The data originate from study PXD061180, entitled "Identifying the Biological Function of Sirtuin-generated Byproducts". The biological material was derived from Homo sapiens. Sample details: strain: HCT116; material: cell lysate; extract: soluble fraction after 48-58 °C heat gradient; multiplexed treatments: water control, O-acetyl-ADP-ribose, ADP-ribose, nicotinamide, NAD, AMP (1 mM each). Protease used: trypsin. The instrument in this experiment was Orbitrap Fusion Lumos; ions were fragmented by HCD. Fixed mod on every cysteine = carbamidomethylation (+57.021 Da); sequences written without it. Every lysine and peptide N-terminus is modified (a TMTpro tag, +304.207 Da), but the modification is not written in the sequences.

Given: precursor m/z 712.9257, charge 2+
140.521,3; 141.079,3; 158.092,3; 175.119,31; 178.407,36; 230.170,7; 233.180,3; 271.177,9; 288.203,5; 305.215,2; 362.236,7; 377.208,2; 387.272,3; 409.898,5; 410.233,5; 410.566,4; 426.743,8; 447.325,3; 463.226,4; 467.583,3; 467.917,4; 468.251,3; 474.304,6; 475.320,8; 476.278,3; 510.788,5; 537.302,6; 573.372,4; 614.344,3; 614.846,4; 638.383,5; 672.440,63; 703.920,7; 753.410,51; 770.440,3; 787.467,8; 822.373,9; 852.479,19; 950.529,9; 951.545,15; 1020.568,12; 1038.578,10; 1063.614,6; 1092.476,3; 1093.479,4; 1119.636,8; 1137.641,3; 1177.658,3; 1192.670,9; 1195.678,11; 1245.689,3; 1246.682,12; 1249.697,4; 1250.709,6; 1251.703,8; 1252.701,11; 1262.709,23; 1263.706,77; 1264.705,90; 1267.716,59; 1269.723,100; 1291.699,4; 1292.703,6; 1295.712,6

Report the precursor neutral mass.
1423.837 Da, obtained as 2 × (m/z − 1.00728).

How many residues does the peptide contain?
10 residues.

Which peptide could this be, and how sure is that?
GLYDVVSVLR
Reliability: secure
Other contenders: none in contention

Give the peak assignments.
175.119: y1, 288.203: y2, 387.272: y3, 474.304: y4, 573.372: y5, 672.440: y6, 787.467: y7, 950.529: y8, 1063.614: y9, 362.236: b1, 475.320: b2, 638.383: b3, 753.410: b4, 852.479: b5, 951.545: b6, 1038.578: b7, 1137.641: b8, 158.092: y1-NH3, 271.177: y2-NH3, 770.440: y7-NH3, 1020.568: b7-H2O, 1119.636: b8-H2O, 447.325: a2, 703.920: precursor-H2O^2, 305.215: intact tag

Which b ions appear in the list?
b1, b2, b3, b4, b5, b6, b7 and b8.

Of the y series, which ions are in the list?
y1, y2, y3, y4, y5, y6, y7, y8 and y9.